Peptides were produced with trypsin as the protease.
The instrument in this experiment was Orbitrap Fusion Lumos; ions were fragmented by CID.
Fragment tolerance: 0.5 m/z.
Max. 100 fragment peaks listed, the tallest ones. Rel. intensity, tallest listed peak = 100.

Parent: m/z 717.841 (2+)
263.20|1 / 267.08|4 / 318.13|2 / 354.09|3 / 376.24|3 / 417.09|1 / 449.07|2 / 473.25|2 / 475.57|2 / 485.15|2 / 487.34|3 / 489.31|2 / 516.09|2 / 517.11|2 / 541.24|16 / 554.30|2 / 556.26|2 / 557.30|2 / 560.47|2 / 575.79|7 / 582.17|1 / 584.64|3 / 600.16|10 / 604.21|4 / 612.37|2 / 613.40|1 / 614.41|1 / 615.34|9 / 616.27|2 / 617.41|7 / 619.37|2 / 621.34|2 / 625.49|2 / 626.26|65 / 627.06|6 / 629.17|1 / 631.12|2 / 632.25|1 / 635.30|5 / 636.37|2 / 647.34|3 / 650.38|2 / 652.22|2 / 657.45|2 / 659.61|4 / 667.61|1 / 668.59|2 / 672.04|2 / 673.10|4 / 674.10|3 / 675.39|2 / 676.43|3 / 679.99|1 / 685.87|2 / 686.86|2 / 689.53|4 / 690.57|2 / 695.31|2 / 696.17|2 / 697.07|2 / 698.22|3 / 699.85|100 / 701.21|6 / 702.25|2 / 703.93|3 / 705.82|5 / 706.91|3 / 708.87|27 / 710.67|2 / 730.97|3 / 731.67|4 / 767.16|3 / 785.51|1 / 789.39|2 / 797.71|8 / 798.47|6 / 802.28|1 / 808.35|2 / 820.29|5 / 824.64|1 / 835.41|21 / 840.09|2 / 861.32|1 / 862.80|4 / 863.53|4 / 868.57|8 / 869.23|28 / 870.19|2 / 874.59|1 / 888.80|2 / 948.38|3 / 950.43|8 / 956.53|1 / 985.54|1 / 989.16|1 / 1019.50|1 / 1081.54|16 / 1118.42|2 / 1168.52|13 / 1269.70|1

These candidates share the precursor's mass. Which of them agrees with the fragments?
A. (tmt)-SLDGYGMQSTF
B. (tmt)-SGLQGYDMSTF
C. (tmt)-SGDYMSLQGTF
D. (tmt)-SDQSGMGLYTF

Result: B, (tmt)-SGLQGYDMSTF. Series b and y, matched ions: 7 for A, 15 for B, 7 for C and 10 for D.

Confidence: confident
Peak annotations:
267.08,y2
354.09,y3
487.34,b3
600.16,y5
615.34,b4
616.27,b4 M+1
708.87,parent-H2O++
820.29,y7
835.41,b6
948.38,y8
950.43,b7
1081.54,b8
1168.52,b9